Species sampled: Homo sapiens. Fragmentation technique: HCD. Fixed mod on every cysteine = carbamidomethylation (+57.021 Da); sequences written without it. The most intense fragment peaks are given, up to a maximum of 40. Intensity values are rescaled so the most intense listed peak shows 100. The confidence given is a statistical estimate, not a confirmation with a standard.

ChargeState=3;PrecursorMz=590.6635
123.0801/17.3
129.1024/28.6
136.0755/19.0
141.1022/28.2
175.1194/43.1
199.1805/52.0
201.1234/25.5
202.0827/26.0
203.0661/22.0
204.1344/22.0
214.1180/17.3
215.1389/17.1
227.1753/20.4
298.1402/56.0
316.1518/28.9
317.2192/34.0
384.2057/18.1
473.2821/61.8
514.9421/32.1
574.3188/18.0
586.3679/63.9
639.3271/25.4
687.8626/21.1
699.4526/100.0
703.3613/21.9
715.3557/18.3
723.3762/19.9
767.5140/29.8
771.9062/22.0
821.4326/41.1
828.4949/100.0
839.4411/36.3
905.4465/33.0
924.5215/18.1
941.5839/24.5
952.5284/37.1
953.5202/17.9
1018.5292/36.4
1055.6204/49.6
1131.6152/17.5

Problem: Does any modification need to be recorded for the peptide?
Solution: Negative.

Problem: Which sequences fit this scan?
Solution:
  DSLVSNVNIELLNALR (confident)

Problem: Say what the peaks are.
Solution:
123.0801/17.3 ?
129.1024/28.6 ?
136.0755/19.0 ?
141.1022/28.2 ?
175.1194/43.1 y1
199.1805/52.0 internal LL-CO
201.1234/25.5 internal SL
202.0827/26.0 internal SN
203.0661/22.0 b2
204.1344/22.0 ?
214.1180/17.3 internal NV
215.1389/17.1 ?
227.1753/20.4 internal LL
298.1402/56.0 b3-H2O
316.1518/28.9 b3
317.2192/34.0 ?
384.2057/18.1 ?
473.2821/61.8 y4
514.9421/32.1 ?
574.3188/18.0 ?
586.3679/63.9 y5
639.3271/25.4 ?
687.8626/21.1 ?
699.4526/100.0 y6
703.3613/21.9 ?
715.3557/18.3 b7
723.3762/19.9 ?
767.5140/29.8 ?
771.9062/22.0 ?
821.4326/41.1 ?
828.4949/100.0 y7
839.4411/36.3 ?
905.4465/33.0 ?
924.5215/18.1 ?
941.5839/24.5 y8
952.5284/37.1 ?
953.5202/17.9 ?
1018.5292/36.4 ?
1055.6204/49.6 y9
1131.6152/17.5 ?

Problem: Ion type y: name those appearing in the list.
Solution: y1, y4, y5, y6, y7, y8 and y9.